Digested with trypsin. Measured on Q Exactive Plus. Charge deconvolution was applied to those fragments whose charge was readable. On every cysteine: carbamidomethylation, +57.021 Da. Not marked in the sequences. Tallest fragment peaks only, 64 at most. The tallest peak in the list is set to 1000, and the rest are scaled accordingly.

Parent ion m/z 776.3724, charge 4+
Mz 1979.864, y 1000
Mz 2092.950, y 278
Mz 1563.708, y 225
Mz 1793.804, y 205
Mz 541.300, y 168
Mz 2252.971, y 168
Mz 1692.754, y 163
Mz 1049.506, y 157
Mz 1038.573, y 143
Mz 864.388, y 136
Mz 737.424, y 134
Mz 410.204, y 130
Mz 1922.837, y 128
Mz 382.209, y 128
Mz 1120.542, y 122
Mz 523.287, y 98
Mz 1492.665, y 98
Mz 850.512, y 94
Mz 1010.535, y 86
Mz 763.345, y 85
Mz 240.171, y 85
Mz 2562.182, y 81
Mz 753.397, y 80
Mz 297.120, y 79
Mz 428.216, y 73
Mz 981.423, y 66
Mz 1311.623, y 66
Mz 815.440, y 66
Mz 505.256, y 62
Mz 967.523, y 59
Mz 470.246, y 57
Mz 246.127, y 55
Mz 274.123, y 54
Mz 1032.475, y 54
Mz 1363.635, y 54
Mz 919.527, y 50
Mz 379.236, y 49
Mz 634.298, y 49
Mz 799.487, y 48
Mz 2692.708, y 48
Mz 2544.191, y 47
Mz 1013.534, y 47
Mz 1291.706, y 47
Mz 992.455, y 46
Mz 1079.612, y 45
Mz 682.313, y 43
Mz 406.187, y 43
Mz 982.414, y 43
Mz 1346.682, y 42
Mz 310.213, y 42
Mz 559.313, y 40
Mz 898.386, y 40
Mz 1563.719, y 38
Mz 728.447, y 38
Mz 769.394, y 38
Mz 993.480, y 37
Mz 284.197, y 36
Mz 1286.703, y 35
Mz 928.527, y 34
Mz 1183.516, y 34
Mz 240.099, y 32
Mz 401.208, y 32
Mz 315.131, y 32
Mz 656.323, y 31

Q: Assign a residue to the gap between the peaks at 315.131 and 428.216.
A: The distance between the peaks is 113.085, which fits the residue mass of leucine or isoleucine (L/I), 113.084.

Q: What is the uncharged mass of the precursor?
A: The value is 3101.460 Da, the product of (m/z − 1.00728) and 4.

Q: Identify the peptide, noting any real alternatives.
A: EQGLIPVLCIGETEAENEAGKTEEVCAR
Chance of being right: 99%

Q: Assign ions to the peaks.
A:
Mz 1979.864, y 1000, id y18
Mz 2092.950, y 278, id y19
Mz 1563.708, y 225, id y14
Mz 1793.804, y 205, id y16
Mz 541.300, y 168, id b5
Mz 2252.971, y 168, id y20
Mz 1692.754, y 163, id y15
Mz 1049.506, y 157, id y9
Mz 1038.573, y 143, id unknown
Mz 864.388, y 136, id y7
Mz 737.424, y 134, id b7
Mz 410.204, y 130, id b4-H2O
Mz 1922.837, y 128, id y17
Mz 382.209, y 128, id unknown
Mz 1120.542, y 122, id y10
Mz 523.287, y 98, id b5-H2O
Mz 1492.665, y 98, id y13
Mz 850.512, y 94, id b8
Mz 1010.535, y 86, id b9
Mz 763.345, y 85, id y6
Mz 240.171, y 85, id unknown
Mz 2562.182, y 81, id y23
Mz 753.397, y 80, id unknown
Mz 297.120, y 79, id b3-H2O
Mz 428.216, y 73, id b4
Mz 981.423, y 66, id y18-H2O++
Mz 1311.623, y 66, id unknown
Mz 815.440, y 66, id unknown
Mz 505.256, y 62, id y4
Mz 967.523, y 59, id unknown
Mz 470.246, y 57, id int(PVLC)
Mz 246.127, y 55, id int(LC-CO)
Mz 274.123, y 54, id int(LC)
Mz 1032.475, y 54, id y9-NH3
Mz 1363.635, y 54, id y12
Mz 919.527, y 50, id unknown
Mz 379.236, y 49, id unknown
Mz 634.298, y 49, id y5
Mz 799.487, y 48, id unknown
Mz 2692.708, y 48, id unknown
Mz 2544.191, y 47, id y23-H2O
Mz 1013.534, y 47, id unknown
Mz 1291.706, y 47, id unknown
Mz 992.455, y 46, id unknown
Mz 1079.612, y 45, id unknown
Mz 682.313, y 43, id y12++
Mz 406.187, y 43, id y3
Mz 982.414, y 43, id unknown
Mz 1346.682, y 42, id unknown
Mz 310.213, y 42, id int(IPV)
Mz 559.313, y 40, id unknown
Mz 898.386, y 40, id unknown
Mz 1563.719, y 38, id unknown
Mz 728.447, y 38, id unknown
Mz 769.394, y 38, id unknown
Mz 993.480, y 37, id unknown
Mz 284.197, y 36, id int(GLI)
Mz 1286.703, y 35, id unknown
Mz 928.527, y 34, id unknown
Mz 1183.516, y 34, id unknown
Mz 240.099, y 32, id b2-H2O
Mz 401.208, y 32, id unknown
Mz 315.131, y 32, id b3
Mz 656.323, y 31, id unknown

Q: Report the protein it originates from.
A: Triosephosphate isomerase (tpiA, Q9Z6B9), residues 118 to 145.

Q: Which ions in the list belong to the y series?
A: y3, y4, y5, y6, y7, y9, y10, y12, y13, y14, y15, y16, y17, y18, y19, y20 and y23.

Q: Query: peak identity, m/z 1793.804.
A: For m/z 1793.804, the assignment is y16: the last 16 residues (TEAENEAGKTEEVCAR), charge 1+.